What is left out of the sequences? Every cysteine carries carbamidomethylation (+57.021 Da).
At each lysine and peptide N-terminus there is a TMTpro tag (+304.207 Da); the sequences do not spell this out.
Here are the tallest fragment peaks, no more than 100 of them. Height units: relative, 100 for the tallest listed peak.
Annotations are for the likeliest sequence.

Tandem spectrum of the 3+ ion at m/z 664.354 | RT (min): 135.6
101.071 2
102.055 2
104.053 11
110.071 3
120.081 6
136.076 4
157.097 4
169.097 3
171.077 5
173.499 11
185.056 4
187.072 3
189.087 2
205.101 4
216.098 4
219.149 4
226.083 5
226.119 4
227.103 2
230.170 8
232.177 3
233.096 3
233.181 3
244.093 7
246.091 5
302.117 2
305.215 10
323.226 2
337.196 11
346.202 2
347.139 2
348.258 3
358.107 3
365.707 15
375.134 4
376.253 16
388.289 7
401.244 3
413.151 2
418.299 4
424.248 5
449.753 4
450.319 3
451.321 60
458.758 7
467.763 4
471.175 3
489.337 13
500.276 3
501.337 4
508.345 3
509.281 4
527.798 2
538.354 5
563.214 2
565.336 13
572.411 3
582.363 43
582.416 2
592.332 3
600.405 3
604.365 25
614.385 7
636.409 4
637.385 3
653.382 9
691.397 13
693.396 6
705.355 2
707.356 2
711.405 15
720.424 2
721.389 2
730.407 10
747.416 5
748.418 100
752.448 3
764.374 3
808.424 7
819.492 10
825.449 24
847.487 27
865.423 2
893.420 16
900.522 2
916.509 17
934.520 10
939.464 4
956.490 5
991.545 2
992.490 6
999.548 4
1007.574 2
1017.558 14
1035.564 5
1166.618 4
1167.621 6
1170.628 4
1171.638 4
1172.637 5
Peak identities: 451.321 (y_1), 582.363 (y_2), 711.405 (y_3), 825.449 (y_4), 956.490 (y_5), 376.253 (b_1), 489.337 (b_2), 604.365 (b_3), 691.397 (b_4), 748.418 (b_5), 847.487 (b_6), 934.520 (b_7), 1035.564 (b_8), 1166.618 (b_9), 565.336 (y_2-NH3), 693.396 (y_3-H2O), 808.424 (y_4-NH3), 939.464 (y_5-NH3), 730.407 (b_5-H2O), 916.509 (b_7-H2O), 1017.558 (b_8-H2O), 348.258 (a_1), 720.424 (a_5), 819.492 (a_6), 1007.574 (a_8), 157.097 (internal GV), 171.077 (internal ST-H2O), 189.087 (internal ST), 205.101 (internal TM-CO), 216.098 (internal NE-CO), 226.083 (internal NE-H2O), 233.096 (internal TM), 244.093 (internal NE), 246.091 (internal MN), 347.139 (internal TMN), 375.134 (internal MNE), 102.055 (imm. E), 104.053 (imm. M), 305.215 (cleaved tag)
Putative peptide: ALDSGVSTMNEMK, probability 99%
Modified residues: only the fixed ones
Elemental formula: C71[13C]14H145N17[15N]4O28S2
Share of listed intensity explained: 66%
Bonds covered: 12 of 12
Peptide ends: one end was not made by the enzyme
Order taken from the database: none

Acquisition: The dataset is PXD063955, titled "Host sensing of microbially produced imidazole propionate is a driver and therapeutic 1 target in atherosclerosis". Source species: Mus musculus. The proteins had been digested by trypsin. The instrument in this experiment was Orbitrap Fusion; ions were fragmented by HCD.